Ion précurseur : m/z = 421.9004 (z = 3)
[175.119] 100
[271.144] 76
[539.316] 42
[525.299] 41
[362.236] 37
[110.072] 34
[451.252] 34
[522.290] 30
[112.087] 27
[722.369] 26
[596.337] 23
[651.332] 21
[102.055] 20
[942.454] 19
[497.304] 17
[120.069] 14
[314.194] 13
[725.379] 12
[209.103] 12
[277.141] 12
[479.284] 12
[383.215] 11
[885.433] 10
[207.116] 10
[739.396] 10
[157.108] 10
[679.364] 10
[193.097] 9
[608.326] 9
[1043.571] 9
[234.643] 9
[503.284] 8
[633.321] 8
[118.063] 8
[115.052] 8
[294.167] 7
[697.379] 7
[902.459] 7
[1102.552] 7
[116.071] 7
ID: (tmtpro)-GYAEAHRR
Confidence: high, 99%
Other contenders: none close
Molecular formula: C48[13C]7H87N17[15N]2O15 | Calculated monoisotopic mass: 1262.6805 Da | Mass error: -0.9 ppm | Matched intensity: 70% | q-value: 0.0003 | Protein's organism: Homo sapiens
Matched peaks: y1 (175.119), y3++ (234.643), y4 (539.316), y6 (739.396), y7 (902.459), b1 (362.236), b2 (525.299), b3 (596.337), b4 (725.379), y1-H2O (157.108), y2-NH3 (314.194), y3-NH3 (451.252), y4-NH3 (522.290), y5-NH3 (651.332), y6-NH3 (722.369), y7-NH3 (885.433), a2 (497.304), a4 (697.379), int. AH (209.103), int. HR (294.167), immonium E (102.055), immonium H (110.072), immonium R-NH3 (112.087)

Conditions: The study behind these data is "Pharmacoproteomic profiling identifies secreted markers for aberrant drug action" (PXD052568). This sample is of Homo sapiens origin. The study profiled the effects of 46 drugs and 8 tool compounds with different levels of liver-injury concern on the secretome of HepaRG hepatocyte-like cells, using TMT-based proteomics. Intracellular thermal proteome profiling was used to link dysregulated mechanisms to extracellular markers. The sample: strain: HepaRG. The digestion used trypsin.